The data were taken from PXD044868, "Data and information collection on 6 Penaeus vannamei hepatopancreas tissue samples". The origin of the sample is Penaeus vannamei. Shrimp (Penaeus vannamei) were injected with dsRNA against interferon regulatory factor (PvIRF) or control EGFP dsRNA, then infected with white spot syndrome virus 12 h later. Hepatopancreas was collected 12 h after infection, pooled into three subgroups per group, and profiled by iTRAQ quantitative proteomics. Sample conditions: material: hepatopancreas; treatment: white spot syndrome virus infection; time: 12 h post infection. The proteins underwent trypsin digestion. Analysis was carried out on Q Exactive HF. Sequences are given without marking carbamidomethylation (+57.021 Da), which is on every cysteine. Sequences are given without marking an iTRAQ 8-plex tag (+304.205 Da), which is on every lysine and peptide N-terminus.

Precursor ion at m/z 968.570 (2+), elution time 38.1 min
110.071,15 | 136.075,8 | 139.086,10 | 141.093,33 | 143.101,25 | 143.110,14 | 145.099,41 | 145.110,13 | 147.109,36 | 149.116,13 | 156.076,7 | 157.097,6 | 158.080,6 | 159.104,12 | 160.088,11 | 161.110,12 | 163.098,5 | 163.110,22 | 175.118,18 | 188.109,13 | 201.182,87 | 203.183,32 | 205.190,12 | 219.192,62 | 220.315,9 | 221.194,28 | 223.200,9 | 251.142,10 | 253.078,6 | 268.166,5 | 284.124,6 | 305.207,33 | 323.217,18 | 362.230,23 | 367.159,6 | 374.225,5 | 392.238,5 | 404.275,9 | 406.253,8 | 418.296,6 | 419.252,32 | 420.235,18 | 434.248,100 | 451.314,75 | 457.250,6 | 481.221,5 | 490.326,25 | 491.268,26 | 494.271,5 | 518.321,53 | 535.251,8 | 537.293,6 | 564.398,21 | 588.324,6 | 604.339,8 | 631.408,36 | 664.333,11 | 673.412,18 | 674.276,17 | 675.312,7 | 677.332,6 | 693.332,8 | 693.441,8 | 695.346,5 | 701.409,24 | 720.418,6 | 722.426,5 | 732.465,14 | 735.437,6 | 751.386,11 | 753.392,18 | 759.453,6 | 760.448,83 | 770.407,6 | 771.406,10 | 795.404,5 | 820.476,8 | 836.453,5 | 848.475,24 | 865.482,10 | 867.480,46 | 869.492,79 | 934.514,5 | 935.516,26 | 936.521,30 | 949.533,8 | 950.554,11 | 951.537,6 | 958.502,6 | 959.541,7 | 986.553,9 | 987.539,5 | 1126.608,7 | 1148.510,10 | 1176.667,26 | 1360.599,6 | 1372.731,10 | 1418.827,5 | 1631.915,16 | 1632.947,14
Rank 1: GGVLEPEGTVEIK, probability 99%
Chemical formula: C72[13C]14H146N20[15N]2O27
Theoretical neutral mass: 1935.1138 Da
Cleavages seen: 9 of 12
Protein: Uncharacterized protein (C7M84_007436, A0A3R7STA3)
Residues whose order the peaks leave open: P6-E7, G8-V10
Peak identities: 451.31 (y1) | 564.40 (y2) | 693.44 (y3) | 1176.67 (y8) | 1418.83 (y10) | 759.45 (y11 2+) | 362.23 (b1) | 419.25 (b2) | 518.32 (b3) | 631.41 (b4) | 760.45 (b5) | 986.55 (b7) | 1372.73 (b11) | 1126.61 (b9-H2O) | 490.33 (a3) | 959.54 (parent-H2O 2+) | 284.12 (int PEG)